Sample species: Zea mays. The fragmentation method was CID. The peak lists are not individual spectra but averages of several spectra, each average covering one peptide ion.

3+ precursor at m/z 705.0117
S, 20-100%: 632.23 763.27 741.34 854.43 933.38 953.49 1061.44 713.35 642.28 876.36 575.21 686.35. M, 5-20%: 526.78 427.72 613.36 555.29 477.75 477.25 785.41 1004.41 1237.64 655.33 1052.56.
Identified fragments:
575.21  y5
632.23  y6
642.28  b6
686.35  internal PNFDVI
713.35  a7
741.34  b7
763.27  y7
854.43  b8
876.36  y8
933.38  y9
953.49  b9
1004.41  y10
1052.56  b10
1061.44  y11
1237.64  b13
Plausible peptides:
1) PAPNFDVIVVGAGIMGSC(+57.02)TAH, 99%
Modified residues: carbamidomethylation on C18 | Explained intensity: 82% | Bond coverage: 11 of 20 | Order not shown by the fragments: P1-D6, S17-H21